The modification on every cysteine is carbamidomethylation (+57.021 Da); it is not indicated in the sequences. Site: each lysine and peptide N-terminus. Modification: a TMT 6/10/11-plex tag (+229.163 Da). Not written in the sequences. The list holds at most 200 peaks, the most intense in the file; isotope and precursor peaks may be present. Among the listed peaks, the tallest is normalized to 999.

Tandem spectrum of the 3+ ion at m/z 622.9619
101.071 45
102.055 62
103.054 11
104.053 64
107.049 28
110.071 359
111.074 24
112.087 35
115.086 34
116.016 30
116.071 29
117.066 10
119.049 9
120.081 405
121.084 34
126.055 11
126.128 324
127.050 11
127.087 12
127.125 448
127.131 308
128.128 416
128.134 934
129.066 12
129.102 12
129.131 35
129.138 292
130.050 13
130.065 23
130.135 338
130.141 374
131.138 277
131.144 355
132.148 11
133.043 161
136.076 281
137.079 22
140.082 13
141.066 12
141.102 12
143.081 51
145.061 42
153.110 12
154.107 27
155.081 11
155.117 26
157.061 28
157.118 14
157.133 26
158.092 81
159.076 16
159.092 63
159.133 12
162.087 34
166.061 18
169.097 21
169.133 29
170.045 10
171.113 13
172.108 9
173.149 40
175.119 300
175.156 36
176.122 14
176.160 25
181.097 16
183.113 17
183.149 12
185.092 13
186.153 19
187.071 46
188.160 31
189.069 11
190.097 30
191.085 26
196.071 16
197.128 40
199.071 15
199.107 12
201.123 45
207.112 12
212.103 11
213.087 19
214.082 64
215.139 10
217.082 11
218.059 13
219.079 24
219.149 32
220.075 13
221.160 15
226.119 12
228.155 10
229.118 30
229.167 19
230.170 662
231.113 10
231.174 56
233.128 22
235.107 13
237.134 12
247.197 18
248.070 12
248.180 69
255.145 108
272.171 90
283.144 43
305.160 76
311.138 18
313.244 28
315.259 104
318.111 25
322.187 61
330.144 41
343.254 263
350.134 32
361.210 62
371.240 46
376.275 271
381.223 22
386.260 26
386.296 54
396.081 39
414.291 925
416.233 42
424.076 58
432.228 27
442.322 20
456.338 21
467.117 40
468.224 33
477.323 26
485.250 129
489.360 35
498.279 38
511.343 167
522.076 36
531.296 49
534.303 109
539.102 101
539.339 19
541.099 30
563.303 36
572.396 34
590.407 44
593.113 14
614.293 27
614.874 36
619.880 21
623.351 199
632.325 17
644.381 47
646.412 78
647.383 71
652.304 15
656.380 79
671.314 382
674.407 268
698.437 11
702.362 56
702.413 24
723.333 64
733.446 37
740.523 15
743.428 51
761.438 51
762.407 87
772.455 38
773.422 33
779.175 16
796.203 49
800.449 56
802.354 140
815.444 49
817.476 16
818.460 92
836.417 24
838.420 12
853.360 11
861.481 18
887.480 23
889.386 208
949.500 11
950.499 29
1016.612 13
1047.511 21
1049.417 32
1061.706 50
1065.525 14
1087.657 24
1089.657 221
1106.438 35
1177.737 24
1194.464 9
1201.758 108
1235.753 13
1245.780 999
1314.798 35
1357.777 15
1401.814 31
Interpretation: LAPYSGCSMGEYFR (99%)
PTMs: only the fixed ones | Formula: C80[13C]4H124N19[15N]O24S2 | Theoretical neutral mass: 1865.8643 Da | Precursor mass error: -0.2 ppm | Protein match: ATP synthase F(1) complex subunit alpha, mitochondrial (ATP5F1A, P25705) | Location: 288-301 | Taxon: Homo sapiens | Precursor neutral mass: 1865.864 Da
Fragment matches:
- imm(E), 102.055
- imm(M), 104.053
- imm(R-NH3), 112.087
- internal SG-CO, 117.066
- imm(F), 120.081
- imm(F) isotope, 121.084
- reporter, 126.128
- internal SG-H2O, 127.050
- reporter, 127.125
- reporter, 127.131
- reporter, 128.128
- reporter, 128.134
- reporter, 129.131
- reporter, 129.138
- reporter, 130.135
- reporter, 130.141
- reporter, 131.138
- reporter, 131.144
- reporter isotope, 132.148
- imm(C(cam)), 133.043
- imm(Y), 136.076
- imm(Y) isotope, 137.079
- internal AP-CO, 141.102
- internal SG, 145.061
- y1-NH3+, 158.092
- internal GE-CO, 159.076
- internal AP, 169.097
- y1+, 175.119
- y1+ isotope, 176.122
- internal GE, 187.071
- internal MG, 189.069
- internal SM-CO, 191.085
- internal GC, 218.059
- internal SM, 219.079
- internal CS-CO, 220.075
- intact tag, 230.170
- intact tag isotope, 231.174
- internal CS, 248.070
- internal YF-CO, 283.144
- y2-NH3+, 305.160
- internal YF, 311.138
- a1+, 315.259
- internal MGE, 318.111
- y2+, 322.187
- b1+, 343.254
- internal GEY, 350.134
- a2+, 386.296
- b2+, 414.291
- y3-NH3+, 468.224
- y3+, 485.250
- b3+, 511.343
- y4+, 614.293
- a4+, 646.412
- y5+, 671.314
- b4+, 674.407
- a5+, 733.446
- b5-H2O+, 743.428
- b5+, 761.438
- b6-H2O+, 800.449
- y6+, 802.354
- b6+, 818.460
- y7+, 889.386
- b8-H2O+, 1047.511
- y8+, 1049.417
- b8+, 1065.525
- y9+, 1106.438

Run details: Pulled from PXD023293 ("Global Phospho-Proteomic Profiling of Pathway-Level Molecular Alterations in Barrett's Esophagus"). Organism of origin: Homo sapiens. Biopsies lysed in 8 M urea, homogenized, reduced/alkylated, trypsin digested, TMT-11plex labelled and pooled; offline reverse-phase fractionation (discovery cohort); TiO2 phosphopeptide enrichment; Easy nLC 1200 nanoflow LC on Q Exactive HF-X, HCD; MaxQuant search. Experimental condition: material: esophageal biopsy; multiplexed: Barrett's esophagus, paired adjacent normal and non-Barrett's control biopsies. Digest: trypsin. Acquired on Q Exactive HF-X. The software merged each recognised isotope cluster into one peak at charge 1.